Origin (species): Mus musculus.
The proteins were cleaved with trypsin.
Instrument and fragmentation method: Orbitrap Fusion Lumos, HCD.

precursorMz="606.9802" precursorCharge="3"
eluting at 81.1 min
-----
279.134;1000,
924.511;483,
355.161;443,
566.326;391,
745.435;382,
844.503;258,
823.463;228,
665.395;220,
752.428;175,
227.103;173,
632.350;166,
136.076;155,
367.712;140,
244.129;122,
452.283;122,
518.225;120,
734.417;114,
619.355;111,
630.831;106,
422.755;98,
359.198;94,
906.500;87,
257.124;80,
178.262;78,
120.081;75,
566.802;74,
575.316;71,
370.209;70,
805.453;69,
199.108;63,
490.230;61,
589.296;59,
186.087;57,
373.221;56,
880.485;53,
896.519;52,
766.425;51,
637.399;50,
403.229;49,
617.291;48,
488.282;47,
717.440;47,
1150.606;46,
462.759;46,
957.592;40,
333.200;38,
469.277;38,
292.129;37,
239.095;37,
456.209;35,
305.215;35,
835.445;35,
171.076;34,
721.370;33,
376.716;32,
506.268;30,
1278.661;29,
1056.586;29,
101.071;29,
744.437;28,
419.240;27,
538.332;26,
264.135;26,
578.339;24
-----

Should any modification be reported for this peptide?
Yes. On the peptide: a TMTpro tag on the N-terminus.

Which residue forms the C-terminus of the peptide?
The residue is tyrosine (Y).

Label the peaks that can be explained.
y2 +PY at 279.13; b1 +(+304.21)-F at 452.28; b2 +N at 566.33; b3 +V at 665.40; b4 +S at 752.43; b5 +A at 823.46; b6 +T at 924.51; b8 +PE at 1150.61; b9 +Q at 1278.66; b4-H2O at 734.42; b5-H2O at 805.45; b6-H2O at 906.50; a2 at 538.33; a3 at 637.40; a6 at 896.52; int(TP) at 199.11; int(PE) at 227.10; int(QY-CO) at 264.14; int(QY) at 292.13; int(PEQ) at 355.16; int(TPEQ) at 456.21; int(PEQY) at 518.23; int(PEQYV) at 617.29; imm Q at 101.07; imm F at 120.08; imm Y at 136.08; whole tag at 305.22

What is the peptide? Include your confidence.
(+304.21)-FNVSATPEQYVPY [99%]

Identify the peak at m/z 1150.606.
The ion at m/z 1150.606 is b8, corresponding to the first 8 residues (FNVSATPE), charge 1+.